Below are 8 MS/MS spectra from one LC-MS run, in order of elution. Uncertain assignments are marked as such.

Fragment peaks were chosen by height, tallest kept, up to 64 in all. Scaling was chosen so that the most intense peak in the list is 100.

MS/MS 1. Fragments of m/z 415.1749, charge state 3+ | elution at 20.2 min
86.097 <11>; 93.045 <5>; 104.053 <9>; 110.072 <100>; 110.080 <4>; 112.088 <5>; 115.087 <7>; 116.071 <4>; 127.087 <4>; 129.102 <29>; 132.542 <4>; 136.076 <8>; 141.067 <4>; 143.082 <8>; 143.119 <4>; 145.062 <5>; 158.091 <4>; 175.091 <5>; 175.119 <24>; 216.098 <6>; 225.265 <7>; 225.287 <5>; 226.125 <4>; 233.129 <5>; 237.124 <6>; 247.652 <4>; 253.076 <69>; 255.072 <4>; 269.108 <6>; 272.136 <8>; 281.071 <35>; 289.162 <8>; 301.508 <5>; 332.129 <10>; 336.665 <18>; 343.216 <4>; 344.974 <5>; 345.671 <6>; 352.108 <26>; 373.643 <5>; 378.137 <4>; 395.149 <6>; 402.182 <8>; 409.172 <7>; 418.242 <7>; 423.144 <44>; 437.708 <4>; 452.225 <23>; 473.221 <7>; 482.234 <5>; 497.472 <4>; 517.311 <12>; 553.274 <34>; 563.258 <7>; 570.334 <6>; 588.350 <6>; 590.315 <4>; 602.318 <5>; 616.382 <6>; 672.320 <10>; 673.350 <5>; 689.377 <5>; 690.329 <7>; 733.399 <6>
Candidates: {"C(pyrocam)HAAMHTYNR": "75%", "none of these": "25%"}
Measured neutral mass: 1242.503 Da
Fragment ions:
ion	m/z
y1 +R	175.119
y2 +N	289.162
y3 +Y	452.225
y4 +T	553.274
y5 +H	690.329
y5 2+	345.671
b2 +C(pyrocam)H	281.071
b3 +A	352.108
b4 +A	423.144
y1-NH3	158.091
y2-NH3	272.136
y5-H2O	672.320
y5-H2O 2+	336.665
y6-H2O 2+	402.182
y7-H2O 2+	437.708
y8-H2O 2+	473.221
a2	253.076
a4	395.149
parent-H2O 3+	409.172
internal AA-CO	115.087
internal AA	143.082
internal MH	269.108
M immonium	104.053
H immonium	110.072
R-NH3 immonium	112.088
Y immonium	136.076

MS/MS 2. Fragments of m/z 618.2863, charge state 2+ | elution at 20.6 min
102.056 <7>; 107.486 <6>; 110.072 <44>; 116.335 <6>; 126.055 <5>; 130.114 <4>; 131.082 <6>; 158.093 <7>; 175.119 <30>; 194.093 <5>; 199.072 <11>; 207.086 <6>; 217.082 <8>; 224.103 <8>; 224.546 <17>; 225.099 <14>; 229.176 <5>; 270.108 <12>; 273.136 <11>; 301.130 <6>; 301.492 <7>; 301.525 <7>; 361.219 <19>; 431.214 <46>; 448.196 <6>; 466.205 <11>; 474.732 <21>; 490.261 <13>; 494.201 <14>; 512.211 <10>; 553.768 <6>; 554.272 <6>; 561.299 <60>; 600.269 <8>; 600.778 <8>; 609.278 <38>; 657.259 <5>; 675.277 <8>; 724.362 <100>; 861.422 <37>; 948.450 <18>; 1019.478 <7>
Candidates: none found
Measured neutral mass: 1234.558 Da

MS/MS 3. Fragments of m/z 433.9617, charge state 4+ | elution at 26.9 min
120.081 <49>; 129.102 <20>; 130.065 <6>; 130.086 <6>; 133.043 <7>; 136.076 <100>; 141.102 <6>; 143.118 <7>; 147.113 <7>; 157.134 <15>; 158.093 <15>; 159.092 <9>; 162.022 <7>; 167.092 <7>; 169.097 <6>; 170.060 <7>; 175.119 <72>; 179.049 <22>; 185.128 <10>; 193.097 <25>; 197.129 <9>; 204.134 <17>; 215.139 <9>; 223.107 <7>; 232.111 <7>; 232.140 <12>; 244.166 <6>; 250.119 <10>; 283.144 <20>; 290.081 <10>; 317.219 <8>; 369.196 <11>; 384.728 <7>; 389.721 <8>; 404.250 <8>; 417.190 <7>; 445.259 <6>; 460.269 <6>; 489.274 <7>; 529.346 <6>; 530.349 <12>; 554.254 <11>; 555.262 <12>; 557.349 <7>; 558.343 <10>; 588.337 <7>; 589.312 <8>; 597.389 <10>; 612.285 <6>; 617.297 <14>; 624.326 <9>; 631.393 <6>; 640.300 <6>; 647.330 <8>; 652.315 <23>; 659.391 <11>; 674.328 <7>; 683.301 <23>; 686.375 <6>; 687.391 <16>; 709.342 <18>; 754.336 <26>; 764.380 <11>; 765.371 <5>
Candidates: {"YFEARPYPPGE(cam)HGR": "30%", "(cam)-YFEARPYPPGEHGR": "25%", "YFEARPYPPGEH(cam)GR": "15%", "none of these": "30%"}
These differ only in where the modification sits.
Measured neutral mass: 1731.818 Da
Fragment ions under the best match:
ion	m/z
y1 +R	175.119
y2 +G	232.140
y3 +H	369.196
y4 +E(cam)	555.262
y5 +G	612.285
y6 +P	709.342
y11 2+	647.330
b6	764.380
y1-NH3	158.093
a2	283.144
F immonium	120.081
Y immonium	136.076

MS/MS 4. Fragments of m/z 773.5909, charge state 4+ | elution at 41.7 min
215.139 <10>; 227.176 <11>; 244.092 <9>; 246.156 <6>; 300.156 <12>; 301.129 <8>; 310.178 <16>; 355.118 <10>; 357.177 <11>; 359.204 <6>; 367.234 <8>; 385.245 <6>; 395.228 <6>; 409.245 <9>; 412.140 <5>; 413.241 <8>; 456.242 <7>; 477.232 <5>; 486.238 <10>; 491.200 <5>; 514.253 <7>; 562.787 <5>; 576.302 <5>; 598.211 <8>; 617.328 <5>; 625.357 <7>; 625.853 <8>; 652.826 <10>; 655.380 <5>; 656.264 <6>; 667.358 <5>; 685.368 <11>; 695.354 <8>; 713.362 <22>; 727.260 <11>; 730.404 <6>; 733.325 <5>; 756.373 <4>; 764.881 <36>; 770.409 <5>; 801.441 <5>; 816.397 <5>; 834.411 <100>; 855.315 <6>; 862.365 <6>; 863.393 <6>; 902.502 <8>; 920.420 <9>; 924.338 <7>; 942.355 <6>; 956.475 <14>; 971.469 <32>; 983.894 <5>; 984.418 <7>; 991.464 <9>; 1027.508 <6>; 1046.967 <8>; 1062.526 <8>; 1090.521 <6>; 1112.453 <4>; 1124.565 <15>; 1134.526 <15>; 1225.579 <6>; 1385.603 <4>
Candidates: {"C(cam)GHGWEQSYEIEHHTDPAGEDFVVYK picked at isotope +1": "99%"}
Share of listed intensity explained: 26%; Measured neutral mass: 3090.334 Da (M+1 peak); Order not shown by the fragments: C1-H3, Y9-D16, G19-E20, F22-V23, Y25-K26
Fragment ions:
ion	m/z
y2 +YK	310.178
y3 +V	409.245
y5 +FV	655.380
y6 +D	770.409
y8 +GE	956.475
y9 +A	1027.508
y9 2+	514.253
y10 +P	1124.565
y10 2+	562.787
b3 +C(cam)GH	355.118
b4 +G	412.140
b5 +W	598.211
b6 +E	727.260
b7 +Q	855.315
b8 +S	942.355
b16 2+	983.894
b16 3+	656.264
y15-H2O 2+	863.393
y16-NH3 2+	920.420
b8-H2O	924.338
internal HHTD	491.200

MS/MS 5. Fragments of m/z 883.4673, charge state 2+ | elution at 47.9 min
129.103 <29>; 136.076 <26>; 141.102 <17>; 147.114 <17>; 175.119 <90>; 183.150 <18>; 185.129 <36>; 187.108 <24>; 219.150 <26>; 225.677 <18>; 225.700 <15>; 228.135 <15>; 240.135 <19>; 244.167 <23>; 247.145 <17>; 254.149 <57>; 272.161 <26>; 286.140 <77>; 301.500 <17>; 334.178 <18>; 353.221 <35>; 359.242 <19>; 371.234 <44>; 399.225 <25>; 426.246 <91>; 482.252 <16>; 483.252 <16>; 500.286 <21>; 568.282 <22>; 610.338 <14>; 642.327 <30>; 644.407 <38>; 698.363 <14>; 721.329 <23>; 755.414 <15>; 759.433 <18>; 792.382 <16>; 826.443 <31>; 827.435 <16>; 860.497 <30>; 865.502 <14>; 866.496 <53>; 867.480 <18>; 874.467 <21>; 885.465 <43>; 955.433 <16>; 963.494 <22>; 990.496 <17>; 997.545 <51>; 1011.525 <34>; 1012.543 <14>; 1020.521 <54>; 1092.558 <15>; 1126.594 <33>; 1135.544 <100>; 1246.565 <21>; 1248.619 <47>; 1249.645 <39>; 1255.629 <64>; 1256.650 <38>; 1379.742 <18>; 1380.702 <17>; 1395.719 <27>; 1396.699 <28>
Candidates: {"ALSVFLN(deam)GHAISEPGPR": "99%"}
Mass error: +2.4 ppm; Share of listed intensity explained: 53%; Measured neutral mass: 1764.920 Da; Order not shown by the fragments: A1-L2, S12-E13, P14-P16
Fragment ions:
ion	m/z
y1 +R	175.119
y4 +PGP	426.246
y6 +SE	642.327
y7 +I	755.414
y8 +A	826.443
y9 +H	963.494
y9 2+	482.252
y10 +G	1020.521
y11 +N(deam)	1135.544
y11 2+	568.282
y12 +L	1248.619
y13 +F	1395.719
y13 2+	698.363
b2 +AL	185.129
b3 +S	272.161
b4 +V	371.234
b10	1011.525
b3-H2O	254.149
b4-H2O	353.221
b5-H2O	500.286
a3	244.167
parent-H2O 2+	874.467
internal SV	187.108
internal VF-CO	219.150
internal VF	247.145
internal LN(deam)G	286.140
internal SVF	334.178

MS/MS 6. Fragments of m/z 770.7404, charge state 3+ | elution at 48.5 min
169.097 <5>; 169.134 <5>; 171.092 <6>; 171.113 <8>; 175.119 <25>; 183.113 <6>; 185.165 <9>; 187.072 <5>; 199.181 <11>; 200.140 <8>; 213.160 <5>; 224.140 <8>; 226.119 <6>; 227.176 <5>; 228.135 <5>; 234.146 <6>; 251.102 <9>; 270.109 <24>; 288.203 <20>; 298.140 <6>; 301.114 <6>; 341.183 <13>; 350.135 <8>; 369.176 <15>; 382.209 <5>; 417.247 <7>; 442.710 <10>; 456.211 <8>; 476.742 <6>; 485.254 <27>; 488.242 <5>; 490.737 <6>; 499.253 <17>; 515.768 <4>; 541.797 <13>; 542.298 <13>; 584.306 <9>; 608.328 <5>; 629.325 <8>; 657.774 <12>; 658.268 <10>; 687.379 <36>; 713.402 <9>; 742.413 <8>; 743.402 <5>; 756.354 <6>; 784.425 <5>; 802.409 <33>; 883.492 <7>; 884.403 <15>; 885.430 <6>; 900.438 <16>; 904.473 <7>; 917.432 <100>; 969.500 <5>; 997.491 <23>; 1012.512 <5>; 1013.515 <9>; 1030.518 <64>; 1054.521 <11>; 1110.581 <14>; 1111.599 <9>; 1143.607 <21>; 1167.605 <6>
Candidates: {"GLPGDVSKGDQILIN(deam)DGNVELR": "90%"}
Mass error: +5.7 ppm; Share of listed intensity explained: 53%; Measured neutral mass: 2309.199 Da; Order not shown by the fragments: G1-L2, P3-Q11, G17-V19
Fragment ions:
ion	m/z
y1 +R	175.119
y2 +L	288.203
y3 +E	417.247
y6 +GNV	687.379
y7 +D	802.409
y8 +N(deam)	917.432
y9 +I	1030.518
y9 2+	515.768
y10 +L	1143.607
b2 +GL	171.113
b11	1054.521
b12 +I	1167.605
b12 2+	584.306
y9-H2O	1012.512
y19-NH3 2+	1013.515
internal IL-CO	199.181
internal IL	227.176
internal PGD	270.109
internal GDQ	301.114
internal PGDV	369.176
internal PGDVS	456.211

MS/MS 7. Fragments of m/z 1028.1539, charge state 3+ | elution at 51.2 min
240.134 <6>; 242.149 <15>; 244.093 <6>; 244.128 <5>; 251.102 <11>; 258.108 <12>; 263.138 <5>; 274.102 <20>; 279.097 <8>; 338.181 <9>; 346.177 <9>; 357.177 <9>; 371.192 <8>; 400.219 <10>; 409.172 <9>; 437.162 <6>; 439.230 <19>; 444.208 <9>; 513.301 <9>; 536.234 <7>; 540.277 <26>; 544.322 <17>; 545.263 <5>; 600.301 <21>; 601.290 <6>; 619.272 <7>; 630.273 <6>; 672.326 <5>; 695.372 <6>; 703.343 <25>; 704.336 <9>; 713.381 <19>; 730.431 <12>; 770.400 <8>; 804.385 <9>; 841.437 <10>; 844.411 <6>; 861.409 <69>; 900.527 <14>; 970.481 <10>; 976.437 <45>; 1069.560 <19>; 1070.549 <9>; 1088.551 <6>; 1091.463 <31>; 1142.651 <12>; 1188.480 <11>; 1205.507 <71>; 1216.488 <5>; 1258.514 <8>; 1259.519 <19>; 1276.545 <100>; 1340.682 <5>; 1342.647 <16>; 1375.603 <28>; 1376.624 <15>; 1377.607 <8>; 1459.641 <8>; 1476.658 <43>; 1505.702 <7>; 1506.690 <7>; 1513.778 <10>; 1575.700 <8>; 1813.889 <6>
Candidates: {"AEKDGVIQEVSADYVTVANDDGTYTTYR picked at isotope +2": "99%"}
Share of listed intensity explained: 77%; Measured neutral mass: 3081.440 Da (M+2 peak); Order not shown by the fragments: A1-K3, G5-V6, S11-D13, Y27-R28
Fragment ions:
ion	m/z
y2 +YR	338.181
y3 +T	439.230
y4 +T	540.277
y5 +Y	703.343
y6 +T	804.385
y7 +G	861.409
y8 +D	976.437
y9 +D	1091.463
y10 +N	1205.507
y11 +A	1276.545
y12 +V	1375.603
y13 +T	1476.658
y25 2+	1376.624
b4	444.208
b6 +GV	600.301
b7 +I	713.381
b8 +Q	841.437
b9 +E	970.481
b10 +V	1069.560
b13 +SAD	1342.647
b14 +Y	1505.702
y10-NH3	1188.480
y11-NH3	1259.519
y13-NH3	1459.641
b7-H2O	695.372
b16-H2O 2+	844.411
internal IQ	242.149
internal KD	244.128
internal DY-CO	251.102
internal QE	258.108
internal YV	263.138
internal SAD	274.102
internal DY	279.097
internal QEV	357.177
internal IQE	371.192
internal KDGV	400.219

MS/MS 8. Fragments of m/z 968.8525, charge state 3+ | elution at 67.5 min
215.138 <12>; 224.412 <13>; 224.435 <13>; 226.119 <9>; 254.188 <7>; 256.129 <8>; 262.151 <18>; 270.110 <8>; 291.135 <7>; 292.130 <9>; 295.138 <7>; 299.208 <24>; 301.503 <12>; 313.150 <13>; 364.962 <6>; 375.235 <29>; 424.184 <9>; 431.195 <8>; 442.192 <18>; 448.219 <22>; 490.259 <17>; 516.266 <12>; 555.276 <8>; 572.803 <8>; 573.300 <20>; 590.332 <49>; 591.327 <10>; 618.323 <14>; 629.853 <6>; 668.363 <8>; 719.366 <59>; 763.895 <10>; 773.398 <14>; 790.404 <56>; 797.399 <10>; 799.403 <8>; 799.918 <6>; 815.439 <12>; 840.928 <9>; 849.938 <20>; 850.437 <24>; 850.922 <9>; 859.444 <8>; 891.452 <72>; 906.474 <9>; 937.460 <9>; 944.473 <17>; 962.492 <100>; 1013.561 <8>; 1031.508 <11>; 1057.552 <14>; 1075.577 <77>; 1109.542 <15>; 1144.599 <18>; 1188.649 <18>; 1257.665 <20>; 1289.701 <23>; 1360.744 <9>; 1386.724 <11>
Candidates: {"(cam)-LKYQPQTDLLEGTATLLATATQDLSR": "50%", "LK(cam)YQPQTDLLEGTATLLATATQDLSR": "25%", "none of these": "25%"}
These differ only in where the modification sits.
Measured neutral mass: 2903.536 Da
Fragment ions under the best match:
ion	m/z
y2 +SR	262.151
y3 +L	375.235
y4 +D	490.259
y5 +Q	618.323
y6 +T	719.366
y7 +A	790.404
y8 +T	891.452
y9 +A	962.492
y10 +L	1075.577
y11 +L	1188.649
y12 +T	1289.701
y13 +A	1360.744
b2 +(cam)-LK	299.208
b4 +YQ	590.332
b6 +PQ	815.439
b8 +TD	1031.508
b8 2+	516.266
b9 +L	1144.599
b9 2+	572.803
b10 +L	1257.665
b11 +E	1386.724
y9-H2O	944.473
y10-H2O	1057.552
b4-NH3	573.300
b13-H2O 2+	763.895
b14-H2O 2+	799.403
b14-NH3 2+	799.918
b15-H2O 2+	849.938
b15-NH3 2+	850.437
b16-H2O 2+	906.474
internal TL	215.138
internal QP	226.119
internal YQ	292.130
internal PQTD	442.192
internal PQTDL	555.276
internal PQTDLL	668.363

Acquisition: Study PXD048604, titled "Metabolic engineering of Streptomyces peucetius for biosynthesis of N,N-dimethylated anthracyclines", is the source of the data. The biological material was derived from Streptomyces peucetius subsp. caesius. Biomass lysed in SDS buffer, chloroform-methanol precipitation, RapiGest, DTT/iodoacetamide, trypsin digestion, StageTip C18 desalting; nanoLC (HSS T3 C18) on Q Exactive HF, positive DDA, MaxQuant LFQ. The peptides come from proteins digested with trypsin. Spectra were recorded on Q Exactive HF using HCD fragmentation.